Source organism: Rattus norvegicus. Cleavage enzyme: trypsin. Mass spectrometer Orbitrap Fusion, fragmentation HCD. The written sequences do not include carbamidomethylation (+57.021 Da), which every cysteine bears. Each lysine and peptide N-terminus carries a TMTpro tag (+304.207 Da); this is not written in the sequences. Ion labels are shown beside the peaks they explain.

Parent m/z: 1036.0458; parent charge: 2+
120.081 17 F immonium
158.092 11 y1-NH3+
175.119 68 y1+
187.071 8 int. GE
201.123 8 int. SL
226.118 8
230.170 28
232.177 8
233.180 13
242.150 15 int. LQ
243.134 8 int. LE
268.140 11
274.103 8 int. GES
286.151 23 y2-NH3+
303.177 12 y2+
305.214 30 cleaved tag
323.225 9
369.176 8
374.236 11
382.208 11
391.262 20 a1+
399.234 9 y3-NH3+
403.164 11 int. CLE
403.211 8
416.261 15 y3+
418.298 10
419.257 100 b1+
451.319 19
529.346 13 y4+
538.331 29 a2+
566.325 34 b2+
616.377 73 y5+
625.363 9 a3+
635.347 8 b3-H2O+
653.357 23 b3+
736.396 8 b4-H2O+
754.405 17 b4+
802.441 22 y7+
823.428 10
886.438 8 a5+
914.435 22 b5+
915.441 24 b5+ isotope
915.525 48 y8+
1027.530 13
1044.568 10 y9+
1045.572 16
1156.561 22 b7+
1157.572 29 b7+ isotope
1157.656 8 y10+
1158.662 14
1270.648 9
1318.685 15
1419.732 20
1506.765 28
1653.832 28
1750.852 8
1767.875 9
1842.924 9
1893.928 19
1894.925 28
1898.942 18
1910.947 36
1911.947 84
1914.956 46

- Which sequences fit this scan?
  NFSTCLELGESLLQR
Match confidence: 0.99